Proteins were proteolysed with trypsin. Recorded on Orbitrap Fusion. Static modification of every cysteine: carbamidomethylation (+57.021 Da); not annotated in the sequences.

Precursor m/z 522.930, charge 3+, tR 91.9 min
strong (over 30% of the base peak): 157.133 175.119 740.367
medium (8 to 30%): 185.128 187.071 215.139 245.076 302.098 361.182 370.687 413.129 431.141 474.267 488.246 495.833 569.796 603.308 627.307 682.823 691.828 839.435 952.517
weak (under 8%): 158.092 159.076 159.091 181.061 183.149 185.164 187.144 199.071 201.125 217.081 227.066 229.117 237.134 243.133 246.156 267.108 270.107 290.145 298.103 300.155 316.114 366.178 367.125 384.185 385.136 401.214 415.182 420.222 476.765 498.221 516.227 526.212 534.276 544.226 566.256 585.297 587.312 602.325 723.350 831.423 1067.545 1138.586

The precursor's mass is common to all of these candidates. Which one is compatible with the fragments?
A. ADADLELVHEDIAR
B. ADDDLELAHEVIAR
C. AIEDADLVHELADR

It is C, AIEDADLVHELADR.

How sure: 0.99
Matched peaks:
157.133: a2
158.092: y1-17
159.076: DA-28 internal
175.119: y1
185.128: b2
187.071: DA internal
201.125: DL-28 internal
215.139: IE-28 internal
217.081: ED-28 internal
227.066: ED-18 internal
229.117: DL internal
237.134: VH internal
243.133: IE internal
245.076: ED internal
267.108: HE internal
290.145: y2
298.103: EDA-18 internal
300.155: ADL internal
302.098: DAD internal
316.114: EDA internal
361.182: y3
366.178: VHE internal
370.687: y6^2+
415.182: DADL internal
420.222: y7^2+
431.141: EDAD internal
474.267: y4
476.765: y8^2+
534.276: y9^2+
569.796: y10^2+
585.297: y5-18
603.308: y5
627.307: y11^2+
682.823: y12-18^2+
691.828: y12^2+
740.367: y6
839.435: y7
952.517: y8
1067.545: y9
1138.586: y10